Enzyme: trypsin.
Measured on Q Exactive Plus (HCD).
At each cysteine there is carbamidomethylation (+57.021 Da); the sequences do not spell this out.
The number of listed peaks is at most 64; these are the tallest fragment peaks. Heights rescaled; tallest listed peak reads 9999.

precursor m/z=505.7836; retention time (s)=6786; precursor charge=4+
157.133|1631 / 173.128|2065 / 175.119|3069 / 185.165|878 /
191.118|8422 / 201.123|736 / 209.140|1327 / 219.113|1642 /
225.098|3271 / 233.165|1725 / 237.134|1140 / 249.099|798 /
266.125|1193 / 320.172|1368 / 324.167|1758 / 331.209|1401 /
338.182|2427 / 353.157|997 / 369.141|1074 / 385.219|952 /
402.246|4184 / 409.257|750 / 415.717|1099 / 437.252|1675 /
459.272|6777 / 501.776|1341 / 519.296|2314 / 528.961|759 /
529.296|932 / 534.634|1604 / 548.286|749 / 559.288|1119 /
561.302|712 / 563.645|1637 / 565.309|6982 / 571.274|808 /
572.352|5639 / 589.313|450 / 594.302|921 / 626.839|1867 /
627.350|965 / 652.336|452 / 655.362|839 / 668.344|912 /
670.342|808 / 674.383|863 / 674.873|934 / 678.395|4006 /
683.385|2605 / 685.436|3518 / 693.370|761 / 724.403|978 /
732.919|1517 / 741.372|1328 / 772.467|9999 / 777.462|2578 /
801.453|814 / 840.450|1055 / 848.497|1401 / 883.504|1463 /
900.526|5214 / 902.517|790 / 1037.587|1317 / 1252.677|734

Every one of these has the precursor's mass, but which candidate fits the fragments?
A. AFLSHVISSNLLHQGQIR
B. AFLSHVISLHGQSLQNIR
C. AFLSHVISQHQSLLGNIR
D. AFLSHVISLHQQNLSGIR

C. b and y ion matches: 10 for A, 11 for B, 19 for C and 10 for D.

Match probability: 99%
Fragment ions:
175.119 → y1
402.246 → y3
459.272 → y4
572.352 → y5
685.436 → y6
772.467 → y7
900.526 → y8
1037.587 → y9
519.296 → y9++
1252.677 → y11
626.839 → y11++
683.385 → y12++
732.919 → y13++
801.453 → y14++
534.634 → y14+++
563.645 → y15+++
219.113 → b2
655.362 → b6
668.344 → b12++
385.219 → y3-NH3
883.504 → y8-NH3
674.383 → y12-H2O++
674.873 → y12-NH3++
724.403 → y13-NH3++
191.118 → a2
173.128 → internal-LS-CO
201.123 → internal-LS
209.140 → internal-HV-CO
225.098 → internal-SH
237.134 → internal-HV
266.125 → internal-QH
320.172 → internal-LSH-H2O
324.167 → internal-SHV
338.182 → internal-LSH
353.157 → internal-SQH
437.252 → internal-LSHV